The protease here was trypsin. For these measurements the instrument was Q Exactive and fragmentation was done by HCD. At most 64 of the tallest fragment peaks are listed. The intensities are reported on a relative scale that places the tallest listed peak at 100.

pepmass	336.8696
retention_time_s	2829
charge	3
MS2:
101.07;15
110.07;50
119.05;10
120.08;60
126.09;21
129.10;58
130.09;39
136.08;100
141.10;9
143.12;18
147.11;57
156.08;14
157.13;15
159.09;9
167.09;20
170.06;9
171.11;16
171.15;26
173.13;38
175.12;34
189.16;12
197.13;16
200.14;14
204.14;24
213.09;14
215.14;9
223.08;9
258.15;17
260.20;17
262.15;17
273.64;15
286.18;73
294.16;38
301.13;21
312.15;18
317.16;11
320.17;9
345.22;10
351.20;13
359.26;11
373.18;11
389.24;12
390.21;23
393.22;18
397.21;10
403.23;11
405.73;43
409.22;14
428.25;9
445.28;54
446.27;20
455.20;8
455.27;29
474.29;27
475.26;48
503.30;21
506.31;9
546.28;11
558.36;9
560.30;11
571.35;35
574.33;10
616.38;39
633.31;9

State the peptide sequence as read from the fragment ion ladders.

Precursor at m/z 336.8696 and 3+, hence neutral mass 1007.587 Da.

y series, C-terminal end first, starting from the mass of water plus a proton (19.018):
y1 175.12: +156.10 = R
y2 262.15: +87.03 = S
y3 390.21: +128.06 = Q
y4 503.30: +113.09 = L/I
y5 616.38: +113.08 = L/I
Step from the final y ion to the whole peptide (MH+): 392.21 = a gap, not read here

With a proton (1.007) as the starting point, the b ladder from the N-terminus reads:
b(n) 393.22: +392.21 = a gap, not read here
b(n) 506.31: +113.09 = L/I

Reading, N- to C-terminus: [gap 392.21]LLQSR (unresolved stretches are given as masses). Mass does not tell L from I, so L stands for either.

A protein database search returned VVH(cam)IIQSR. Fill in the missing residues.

392.21 Da is VVH(cam), whose residues add up to 392.217.
Its calculated mass is 1007.588 Da, and the precursor gives 1007.587.

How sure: 0.90
Fragment assignments: 175.12 = y1+ +R | 262.15 = y2+ +S | 390.21 = y3+ +Q | 503.30 = y4+ +I | 616.38 = y5+ +I | 405.73 = y6++ +H(cam) | 455.27 = y7++ +V | 393.22 = b3+ +VVH(cam) | 506.31 = b4+ +I | 373.18 = y3-NH3+ | 171.15 = a2+ | 101.07 = immonium Q | 110.07 = immonium H